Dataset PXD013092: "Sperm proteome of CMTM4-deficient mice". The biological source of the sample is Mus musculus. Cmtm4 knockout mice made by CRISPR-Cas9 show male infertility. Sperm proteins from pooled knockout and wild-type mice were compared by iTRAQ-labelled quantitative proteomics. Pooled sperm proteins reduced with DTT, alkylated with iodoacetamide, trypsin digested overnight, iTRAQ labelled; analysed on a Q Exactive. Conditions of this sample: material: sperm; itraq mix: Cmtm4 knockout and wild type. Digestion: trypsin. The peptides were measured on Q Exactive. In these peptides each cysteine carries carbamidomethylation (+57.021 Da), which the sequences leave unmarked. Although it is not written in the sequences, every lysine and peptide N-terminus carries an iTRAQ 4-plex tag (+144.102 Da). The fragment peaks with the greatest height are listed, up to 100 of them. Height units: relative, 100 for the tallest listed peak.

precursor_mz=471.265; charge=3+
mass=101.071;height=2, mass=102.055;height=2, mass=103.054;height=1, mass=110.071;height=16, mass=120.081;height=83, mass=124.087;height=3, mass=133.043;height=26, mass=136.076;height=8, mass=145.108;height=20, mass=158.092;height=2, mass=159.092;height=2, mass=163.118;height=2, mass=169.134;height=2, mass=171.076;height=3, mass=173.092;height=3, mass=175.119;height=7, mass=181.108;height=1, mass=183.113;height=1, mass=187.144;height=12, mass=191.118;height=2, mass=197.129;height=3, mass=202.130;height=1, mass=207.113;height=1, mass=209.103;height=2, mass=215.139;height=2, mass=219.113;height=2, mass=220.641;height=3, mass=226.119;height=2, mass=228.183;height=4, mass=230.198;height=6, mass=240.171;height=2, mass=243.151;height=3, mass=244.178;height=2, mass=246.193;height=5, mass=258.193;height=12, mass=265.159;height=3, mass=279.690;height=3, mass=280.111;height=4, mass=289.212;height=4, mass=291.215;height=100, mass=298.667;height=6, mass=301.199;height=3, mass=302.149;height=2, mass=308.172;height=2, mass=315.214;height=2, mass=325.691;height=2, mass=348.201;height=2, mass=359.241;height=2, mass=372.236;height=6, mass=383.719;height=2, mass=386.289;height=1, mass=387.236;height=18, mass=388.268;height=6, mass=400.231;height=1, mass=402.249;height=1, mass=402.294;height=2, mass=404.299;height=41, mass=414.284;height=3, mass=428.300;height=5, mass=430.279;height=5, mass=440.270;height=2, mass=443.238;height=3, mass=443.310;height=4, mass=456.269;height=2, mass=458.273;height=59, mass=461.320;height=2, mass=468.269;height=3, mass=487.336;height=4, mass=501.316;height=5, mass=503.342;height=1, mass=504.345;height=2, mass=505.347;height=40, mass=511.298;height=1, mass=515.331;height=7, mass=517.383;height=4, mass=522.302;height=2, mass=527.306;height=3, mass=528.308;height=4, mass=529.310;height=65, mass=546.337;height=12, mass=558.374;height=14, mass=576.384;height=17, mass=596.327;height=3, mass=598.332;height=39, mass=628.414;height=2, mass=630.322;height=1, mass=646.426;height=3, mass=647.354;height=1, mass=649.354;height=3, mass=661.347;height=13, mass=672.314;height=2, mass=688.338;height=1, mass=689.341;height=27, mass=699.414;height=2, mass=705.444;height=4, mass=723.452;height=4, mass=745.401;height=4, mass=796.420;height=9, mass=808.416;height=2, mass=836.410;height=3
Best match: IEAACFATIK
Conf.: 0.99
Modified residues: only the fixed ones | Theoretical neutral mass: 1410.7785 Da | Matched intensity: 70% | Cleavages seen: 9 of 9 | Source protein: Isocitrate dehydrogenase [NAD] subunit alpha, mitochondrial (Idh3a, Q9D6R2) | Species: Mus musculus | Precursor neutral mass: 1410.773 Da
Identified fragments:
291.22  y1+
120.08  immonium F
529.31  b4+
458.27  b3+
404.30  y2+
505.35  y3+
689.34  b5+
133.04  immonium C(cam)
145.11  tag ion
387.24  b2+
576.38  y4+
558.37  y4-H2O+
661.35  a5+
187.14  internal-TI-CO
258.19  b1+
230.20  a1+
501.32  a4+
430.28  a3+
723.45  y5+
705.44  y5-H2O+
487.34  y3-H2O+
197.13  internal-TI-H2O
279.69  y4-H2O++
836.41  b6+
173.09  internal-AT
191.12  internal-FA-CO
808.42  a6+
219.11  internal-FA
359.24  a2+
215.14  internal-TI
102.06  immonium E
386.29  y2-H2O+
511.30  b4-H2O+